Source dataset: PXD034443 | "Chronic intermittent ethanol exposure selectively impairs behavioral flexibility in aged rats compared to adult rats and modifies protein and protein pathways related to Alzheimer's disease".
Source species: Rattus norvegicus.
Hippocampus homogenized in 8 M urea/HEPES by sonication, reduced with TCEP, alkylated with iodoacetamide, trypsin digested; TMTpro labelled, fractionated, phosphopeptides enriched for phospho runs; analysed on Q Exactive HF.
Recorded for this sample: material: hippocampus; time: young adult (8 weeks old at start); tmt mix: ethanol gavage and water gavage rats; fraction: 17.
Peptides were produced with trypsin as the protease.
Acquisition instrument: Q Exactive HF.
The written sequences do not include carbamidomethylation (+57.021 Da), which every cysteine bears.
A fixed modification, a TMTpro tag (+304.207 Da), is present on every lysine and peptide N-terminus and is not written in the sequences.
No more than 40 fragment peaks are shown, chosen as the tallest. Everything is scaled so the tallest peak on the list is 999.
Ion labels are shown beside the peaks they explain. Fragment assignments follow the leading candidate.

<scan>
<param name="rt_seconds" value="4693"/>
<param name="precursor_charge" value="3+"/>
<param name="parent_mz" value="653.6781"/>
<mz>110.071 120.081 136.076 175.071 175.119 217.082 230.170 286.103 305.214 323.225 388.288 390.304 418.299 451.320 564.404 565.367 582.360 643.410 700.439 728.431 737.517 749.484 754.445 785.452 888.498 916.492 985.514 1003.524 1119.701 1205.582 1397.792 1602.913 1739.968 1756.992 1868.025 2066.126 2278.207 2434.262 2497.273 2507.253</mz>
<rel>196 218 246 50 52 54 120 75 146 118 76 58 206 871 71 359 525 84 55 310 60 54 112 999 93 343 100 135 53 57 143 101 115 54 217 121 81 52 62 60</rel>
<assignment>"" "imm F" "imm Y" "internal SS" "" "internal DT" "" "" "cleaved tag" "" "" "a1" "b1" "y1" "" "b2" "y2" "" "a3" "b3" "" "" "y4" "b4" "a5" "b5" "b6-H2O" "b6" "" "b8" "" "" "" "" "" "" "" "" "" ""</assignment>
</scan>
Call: LFYGMSSDTAMK
Assignment confidence: secure
Not ruled out: none
Elemental formula: C75[13C]14H141N15[15N]4O25S2 | Explained intensity: 72% | Cleavages seen: 9 of 11 | Source protein: GMP reductase 1 (Gmpr, Q9Z244) | Location: 265-276